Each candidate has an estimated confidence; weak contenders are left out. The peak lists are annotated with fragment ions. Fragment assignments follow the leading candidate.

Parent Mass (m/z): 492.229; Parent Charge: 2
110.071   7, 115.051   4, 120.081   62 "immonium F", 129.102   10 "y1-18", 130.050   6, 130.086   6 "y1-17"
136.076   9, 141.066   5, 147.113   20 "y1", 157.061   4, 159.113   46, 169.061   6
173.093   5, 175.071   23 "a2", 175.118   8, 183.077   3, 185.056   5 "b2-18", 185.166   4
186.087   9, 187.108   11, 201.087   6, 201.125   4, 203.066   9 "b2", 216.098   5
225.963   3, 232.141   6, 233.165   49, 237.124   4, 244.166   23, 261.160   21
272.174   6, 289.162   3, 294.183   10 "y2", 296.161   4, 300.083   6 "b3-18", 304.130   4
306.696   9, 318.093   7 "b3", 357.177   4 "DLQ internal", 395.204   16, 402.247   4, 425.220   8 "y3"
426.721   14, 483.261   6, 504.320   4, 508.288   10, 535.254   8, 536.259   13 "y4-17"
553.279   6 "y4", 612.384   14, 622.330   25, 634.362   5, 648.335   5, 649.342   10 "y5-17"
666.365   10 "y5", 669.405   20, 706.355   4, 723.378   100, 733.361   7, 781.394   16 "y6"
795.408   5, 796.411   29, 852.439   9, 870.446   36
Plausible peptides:
1) DSDLQMFK - 0.99
Modifications: none
Elemental formula: C42H66N10O15S
Calculated monoisotopic mass: 982.4430 Da
Explained intensity: 27%
Cleavages seen: 6 of 7
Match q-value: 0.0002
Neutral mass: 982.443 Da
Residues whose order the peaks leave open: D1-S2
Another precursor seems to contribute: IFTNLYGR, 2+, precursor 492.27. Ions: 175.118 (y1) | 232.141 (y2) | 261.160 (b2) | 395.204 (y3) | 508.288 (y4) | 622.330 (y5) | 723.378 (y6) | 870.446 (y7)

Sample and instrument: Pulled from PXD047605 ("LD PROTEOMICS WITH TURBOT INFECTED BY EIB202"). Biological source: Scophthalmus maximus. Experimental condition: material: liver lipid droplets; time: 48 hours post-injection; treatment: PBS injection (control). enzyme=trypsin. The peptide ions were fragmented by HCD; the mass spectrometer was Q Exactive HF.